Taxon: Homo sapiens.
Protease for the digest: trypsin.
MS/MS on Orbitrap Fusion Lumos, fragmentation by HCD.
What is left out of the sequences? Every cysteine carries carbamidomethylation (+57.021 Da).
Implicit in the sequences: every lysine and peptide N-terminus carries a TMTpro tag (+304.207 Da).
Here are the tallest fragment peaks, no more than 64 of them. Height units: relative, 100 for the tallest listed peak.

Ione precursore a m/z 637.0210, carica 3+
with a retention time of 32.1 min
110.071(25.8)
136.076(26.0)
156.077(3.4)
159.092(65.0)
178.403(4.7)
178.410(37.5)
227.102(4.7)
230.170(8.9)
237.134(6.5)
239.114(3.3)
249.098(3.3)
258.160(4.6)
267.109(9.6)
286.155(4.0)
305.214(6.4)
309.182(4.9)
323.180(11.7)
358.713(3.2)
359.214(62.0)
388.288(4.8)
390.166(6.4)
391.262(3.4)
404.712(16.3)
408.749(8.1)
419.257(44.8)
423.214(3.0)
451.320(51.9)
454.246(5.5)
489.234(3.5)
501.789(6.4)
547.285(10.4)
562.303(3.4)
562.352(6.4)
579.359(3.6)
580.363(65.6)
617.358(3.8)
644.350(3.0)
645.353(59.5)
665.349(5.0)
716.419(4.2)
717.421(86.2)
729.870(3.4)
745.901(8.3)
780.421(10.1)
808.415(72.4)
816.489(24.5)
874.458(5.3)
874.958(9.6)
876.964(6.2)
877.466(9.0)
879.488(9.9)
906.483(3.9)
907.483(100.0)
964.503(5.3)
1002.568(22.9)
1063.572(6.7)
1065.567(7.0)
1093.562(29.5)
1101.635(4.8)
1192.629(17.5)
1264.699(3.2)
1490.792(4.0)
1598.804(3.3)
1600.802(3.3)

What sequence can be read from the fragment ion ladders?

The precursor, m/z 637.0210 with charge state 3+, has neutral mass 1908.041 Da.

The y-ion series, read from the C-terminus, with a start of 19.018 (water plus a proton):
y1 451.320: +432.302 = K(+304.21)
y2 580.363: +129.043 = E
y3 717.421: +137.058 = H
y4 816.489: +99.068 = V
y5 1002.568: +186.079 = W
y6 1101.635: +99.067 = V
y7 1264.699: +163.064 = Y
y9 1490.792: +226.093 = a gap (could be E + P, in either order)
Spacing between the final y ion and MH+: 418.26 = N with the terminal +304.21

The b-ion series, read from the N-terminus, with a start of 1.007 (one proton):
b1 419.257: +418.250 = N with the terminal +304.21
b3 645.353: +226.096 = a gap (could be E + P, in either order)
b4 808.415: +163.062 = Y
b5 907.483: +99.068 = V
b6 1093.562: +186.079 = W
b7 1192.629: +99.067 = V
Delta mass, final b ion to full peptide (MH+ minus water): 698.41 = residues not identified by this step

These singly charged ions give only part of the sequence: N[gap 226.096]YVWVHEK.

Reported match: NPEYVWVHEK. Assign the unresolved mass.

- PE: calculated 226.095, observed 226.096
The peptide's calculated mass is 1908.039 Da.

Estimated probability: 99%
Annotated peaks:
451.32,y1
580.36,y2
717.42,y3
359.21,y3^2
816.49,y4
408.75,y4^2
1002.57,y5
501.79,y5^2
1101.64,y6
1264.70,y7
1490.79,y9
745.90,y9^2
419.26,b1
645.35,b3
808.42,b4
907.48,b5
1093.56,b6
1192.63,b7
665.35,b8^2
729.87,b9^2
562.35,y2-H2O
391.26,a1
617.36,a3
780.42,a4
879.49,a5
1065.57,a6
227.10,internal PE
237.13,internal VH
239.11,internal HE-CO
249.10,internal HE-H2O
258.16,internal VW-CO
267.11,internal HE
286.16,internal VW
390.17,internal PEY
423.21,internal WVH
489.23,internal PEYV
110.07,imm. H
136.08,imm. Y
159.09,imm. W
305.21,cleaved tag